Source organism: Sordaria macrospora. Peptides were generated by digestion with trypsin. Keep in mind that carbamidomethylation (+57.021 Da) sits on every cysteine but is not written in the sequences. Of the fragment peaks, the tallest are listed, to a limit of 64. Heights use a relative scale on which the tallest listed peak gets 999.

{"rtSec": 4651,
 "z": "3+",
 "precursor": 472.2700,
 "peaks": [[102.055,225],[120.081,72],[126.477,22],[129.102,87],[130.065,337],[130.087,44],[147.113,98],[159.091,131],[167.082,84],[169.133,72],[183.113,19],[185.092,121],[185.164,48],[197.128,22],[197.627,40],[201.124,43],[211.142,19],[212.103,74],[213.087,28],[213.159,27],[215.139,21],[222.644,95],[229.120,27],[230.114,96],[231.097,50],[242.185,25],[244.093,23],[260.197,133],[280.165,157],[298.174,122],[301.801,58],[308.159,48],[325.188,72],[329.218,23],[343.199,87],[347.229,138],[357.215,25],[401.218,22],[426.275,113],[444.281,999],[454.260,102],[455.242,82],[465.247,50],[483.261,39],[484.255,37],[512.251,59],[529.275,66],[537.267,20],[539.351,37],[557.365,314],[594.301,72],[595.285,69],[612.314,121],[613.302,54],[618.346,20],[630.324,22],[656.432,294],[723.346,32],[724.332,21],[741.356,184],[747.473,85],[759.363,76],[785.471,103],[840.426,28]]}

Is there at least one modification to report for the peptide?
No, none to report.

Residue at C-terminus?
K (lysine).

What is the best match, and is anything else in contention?
QTLWTEVLPSLK, probability 0.99

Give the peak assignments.
imm E (102.055), y1-H2O (129.102), y1-NH3 (130.087), y1 (147.113), imm W (159.091), int(PS-H2O) (167.082), int(SL-H2O) (183.113), int(PS) (185.092), int(VL-CO) (185.164), int(TL-H2O) (197.128), int(SL) (201.124), int(LP) (211.142), b2-H2O (212.103), b2-NH3 (213.087), int(VL) (213.159), int(TL) (215.139), y4^2+ (222.644), int(EV) (229.120), b2 (230.114), int(TE) (231.097), y2-H2O (242.185), y2 (260.197), int(LPS-H2O) (280.165), int(LPS) (298.174), b3-H2O (325.188), y3-H2O (329.218), b3 (343.199), y3 (347.229), int(TLW) (401.218), y4-H2O (426.275), y4 (444.281), b4-NH3 (512.251), b4 (529.275), y5-H2O (539.351), y5 (557.365), b5-H2O (612.314), b5-NH3 (613.302), b5 (630.324), y6 (656.432), b6-H2O (741.356), b6 (759.363), y7 (785.471), b7-H2O (840.426)

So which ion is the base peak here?
mz=444.281; ion=y4; description=the last 4 residues (PSLK), charge 1+